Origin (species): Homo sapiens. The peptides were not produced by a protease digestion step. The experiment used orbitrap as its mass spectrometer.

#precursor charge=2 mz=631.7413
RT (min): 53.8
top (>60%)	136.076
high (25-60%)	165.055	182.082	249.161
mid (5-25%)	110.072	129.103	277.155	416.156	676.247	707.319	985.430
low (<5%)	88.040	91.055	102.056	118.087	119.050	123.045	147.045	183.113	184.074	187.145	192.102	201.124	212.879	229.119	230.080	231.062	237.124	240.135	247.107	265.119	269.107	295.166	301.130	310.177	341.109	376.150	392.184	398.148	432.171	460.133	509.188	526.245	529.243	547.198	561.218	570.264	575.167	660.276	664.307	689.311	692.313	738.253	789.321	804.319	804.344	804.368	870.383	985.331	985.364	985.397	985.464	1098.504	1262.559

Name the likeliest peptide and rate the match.
YTEDNDDDLY
Match confidence: firm, 99%

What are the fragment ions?
182.082 is y1 | 295.166 is y2 | 265.119 is b2 | 509.188 is b4 | 738.253 is b6 | 277.155 is y2-H2O | 392.184 is y3-H2O | 247.107 is b2-H2O | 376.150 is b3-H2O | 237.124 is a2 | 201.124 is int DL-CO | 229.119 is int DL | 230.080 is int DN | 231.062 is int DD | 460.133 is int DNDD | 88.040 is Imm-D | 102.056 is Imm-E | 136.076 is Imm-Y